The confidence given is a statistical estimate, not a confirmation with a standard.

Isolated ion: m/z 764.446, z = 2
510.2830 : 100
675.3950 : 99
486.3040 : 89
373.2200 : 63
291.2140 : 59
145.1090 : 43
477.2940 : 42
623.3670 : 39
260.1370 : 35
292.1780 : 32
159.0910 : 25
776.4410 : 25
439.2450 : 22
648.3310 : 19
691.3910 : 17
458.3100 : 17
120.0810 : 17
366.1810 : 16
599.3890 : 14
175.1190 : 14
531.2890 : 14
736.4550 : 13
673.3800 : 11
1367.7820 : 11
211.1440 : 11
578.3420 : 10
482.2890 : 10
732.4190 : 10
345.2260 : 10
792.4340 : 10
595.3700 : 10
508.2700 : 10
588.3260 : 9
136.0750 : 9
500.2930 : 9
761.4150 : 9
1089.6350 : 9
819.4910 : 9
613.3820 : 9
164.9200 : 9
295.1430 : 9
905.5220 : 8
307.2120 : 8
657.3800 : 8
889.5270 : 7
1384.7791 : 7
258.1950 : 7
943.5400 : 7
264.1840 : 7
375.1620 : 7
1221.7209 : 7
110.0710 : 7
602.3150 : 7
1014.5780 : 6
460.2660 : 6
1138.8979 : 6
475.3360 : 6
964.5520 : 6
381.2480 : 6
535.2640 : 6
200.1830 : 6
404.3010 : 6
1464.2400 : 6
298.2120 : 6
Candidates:
1) [+144.1021]-FFALLTP[+15.9949]TWK[+144.1021], moderate
Neutral mass: 1526.877 Da
Assignments:
510.2830 : 100 b3
675.3950 : 99 none
486.3040 : 89 none
373.2200 : 63 none
291.2140 : 59 y1
145.1090 : 43 whole tag
477.2940 : 42 y2
623.3670 : 39 b4
260.1370 : 35 none
292.1780 : 32 b1
159.0910 : 25 immonium W
776.4410 : 25 none
439.2450 : 22 b2
648.3310 : 19 none
691.3910 : 17 y4
458.3100 : 17 none
120.0810 : 17 immonium F
366.1810 : 16 none
599.3890 : 14 none
175.1190 : 14 none
531.2890 : 14 none
736.4550 : 13 b5
673.3800 : 11 y4-H2O
1367.7820 : 11 none
211.1440 : 11 none
578.3420 : 10 y3
482.2890 : 10 a3
732.4190 : 10 none
345.2260 : 10 none
792.4340 : 10 y5
595.3700 : 10 a4
508.2700 : 10 none
588.3260 : 9 none
136.0750 : 9 none
500.2930 : 9 none
761.4150 : 9 none
1089.6350 : 9 y8
819.4910 : 9 b6-H2O
613.3820 : 9 none
164.9200 : 9 none
295.1430 : 9 none
905.5220 : 8 y6
307.2120 : 8 none
657.3800 : 8 none
889.5270 : 7 none
1384.7791 : 7 none
258.1950 : 7 none
943.5400 : 7 none
264.1840 : 7 a1
375.1620 : 7 none
1221.7209 : 7 none
110.0710 : 7 none
602.3150 : 7 none
1014.5780 : 6 none
460.2660 : 6 y2-NH3
1138.8979 : 6 none
475.3360 : 6 none
964.5520 : 6 none
381.2480 : 6 none
535.2640 : 6 none
200.1830 : 6 none
404.3010 : 6 none
1464.2400 : 6 none
298.2120 : 6 int ALL

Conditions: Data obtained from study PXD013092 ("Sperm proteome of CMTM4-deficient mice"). Taxon: Mus musculus. The sample: material: sperm; itraq mix: Cmtm4 knockout and wild type. Enzyme: trypsin. The measurements were made on Q Exactive.